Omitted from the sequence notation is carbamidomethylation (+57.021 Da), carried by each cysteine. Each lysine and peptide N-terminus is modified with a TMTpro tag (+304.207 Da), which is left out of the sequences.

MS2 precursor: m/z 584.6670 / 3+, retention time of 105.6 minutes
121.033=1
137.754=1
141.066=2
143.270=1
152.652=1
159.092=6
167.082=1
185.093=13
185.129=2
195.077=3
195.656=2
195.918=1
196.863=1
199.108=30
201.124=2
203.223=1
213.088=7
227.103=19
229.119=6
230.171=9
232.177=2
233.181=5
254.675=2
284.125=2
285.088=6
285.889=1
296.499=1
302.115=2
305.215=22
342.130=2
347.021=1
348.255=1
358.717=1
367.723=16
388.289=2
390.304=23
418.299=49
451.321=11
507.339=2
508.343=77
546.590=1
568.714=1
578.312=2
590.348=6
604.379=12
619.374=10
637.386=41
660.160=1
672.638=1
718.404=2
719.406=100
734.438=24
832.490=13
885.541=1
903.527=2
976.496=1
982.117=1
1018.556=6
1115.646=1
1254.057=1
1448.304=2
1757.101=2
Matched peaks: 451.32 y1 +K; 508.34 y2 +G; 254.68 y2(2+); 637.39 y3 +E; 734.44 y4 +P; 367.72 y4(2+); 418.30 b1 +I; 604.38 b2 +W; 719.41 b3 +D; 832.49 b4 +L; 903.53 b5 +A; 1018.56 b6 +D; 619.37 y3-18; 358.72 y4-18(2+); 390.30 a1; 185.09 internal DP-28; 185.13 internal LA; 199.11 internal PE-28; 201.12 internal DL-28; 213.09 internal DP; 227.10 internal PE; 229.12 internal DL; 284.13 internal ADP; 302.12 internal WD; 342.13 internal DPE; 159.09 imm. W; 305.22 intact tag
Sequences that fit:
* IWDLADPEGK - 99%
Modifications: only the fixed ones | Intensity explained: 87% | Backbone bonds with an ion: 9 of 9 | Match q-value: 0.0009 | Source protein: Epidermal growth factor receptor substrate 15-like 1 (Eps15l1, A0A8I6A726) | Residues: 56-65 | Species: Rattus norvegicus | Observed mass: 1750.979 Da | Order not shown by the fragments: none

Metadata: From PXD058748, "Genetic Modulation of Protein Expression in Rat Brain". This sample is of Rattus norvegicus origin. Sample conditions: material: whole brain. Peptides were produced with trypsin as the protease. Spectra were acquired by HCD fragmentation; the instrument was Orbitrap Fusion.